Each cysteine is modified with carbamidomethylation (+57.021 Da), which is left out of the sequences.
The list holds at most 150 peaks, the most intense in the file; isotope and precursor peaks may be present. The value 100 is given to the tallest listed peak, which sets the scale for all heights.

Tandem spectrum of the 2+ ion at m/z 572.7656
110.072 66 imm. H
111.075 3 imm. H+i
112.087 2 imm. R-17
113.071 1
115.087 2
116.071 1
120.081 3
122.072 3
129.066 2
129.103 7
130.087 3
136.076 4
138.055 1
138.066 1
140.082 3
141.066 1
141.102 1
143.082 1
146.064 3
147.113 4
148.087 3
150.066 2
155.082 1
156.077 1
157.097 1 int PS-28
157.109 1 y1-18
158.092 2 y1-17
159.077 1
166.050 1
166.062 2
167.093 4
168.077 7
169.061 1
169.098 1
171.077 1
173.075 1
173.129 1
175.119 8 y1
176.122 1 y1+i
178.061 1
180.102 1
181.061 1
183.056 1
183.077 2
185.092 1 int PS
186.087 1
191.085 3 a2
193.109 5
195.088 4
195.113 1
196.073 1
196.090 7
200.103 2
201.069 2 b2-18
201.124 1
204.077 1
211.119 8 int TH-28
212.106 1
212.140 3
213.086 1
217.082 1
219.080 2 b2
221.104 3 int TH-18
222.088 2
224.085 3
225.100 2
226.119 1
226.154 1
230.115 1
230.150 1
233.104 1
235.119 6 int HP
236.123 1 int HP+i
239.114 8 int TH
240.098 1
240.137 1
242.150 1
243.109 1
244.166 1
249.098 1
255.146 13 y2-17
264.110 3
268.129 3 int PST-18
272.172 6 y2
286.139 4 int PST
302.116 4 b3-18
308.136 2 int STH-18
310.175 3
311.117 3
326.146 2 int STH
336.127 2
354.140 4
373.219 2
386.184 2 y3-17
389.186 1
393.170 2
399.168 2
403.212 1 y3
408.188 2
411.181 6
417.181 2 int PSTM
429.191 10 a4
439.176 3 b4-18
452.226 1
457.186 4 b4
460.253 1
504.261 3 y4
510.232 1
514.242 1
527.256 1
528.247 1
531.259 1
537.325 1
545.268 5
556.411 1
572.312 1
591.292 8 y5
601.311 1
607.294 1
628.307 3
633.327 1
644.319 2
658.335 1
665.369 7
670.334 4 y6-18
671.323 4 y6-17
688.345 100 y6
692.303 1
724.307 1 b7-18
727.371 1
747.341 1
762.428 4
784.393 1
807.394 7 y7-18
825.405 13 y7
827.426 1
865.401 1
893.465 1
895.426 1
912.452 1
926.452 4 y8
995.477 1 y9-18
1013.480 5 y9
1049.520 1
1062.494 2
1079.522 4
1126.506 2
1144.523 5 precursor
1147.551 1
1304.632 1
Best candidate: MSTHPSTMPR
Assignment confidence: 99%
Mods: none
Elemental formula: C46H77N15O15S2
Cleavages seen: 9 of 9
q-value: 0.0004
Precursor neutral mass: 1143.517 Da

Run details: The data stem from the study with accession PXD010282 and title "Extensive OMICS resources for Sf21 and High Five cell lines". Organisms in this study: Spodoptera frugiperda and Trichoplusia ni. Sample details: strain: Sf21; material: cells; extract: tryptic peptides, high pH reversed-phase prefractionated; method: MaxQuant Andromeda peak list, HCD FTMS. Digestion was done with trypsin. The peak lists were processed by MaxQuant, which moves fragments of known charge to their 1+ m/z.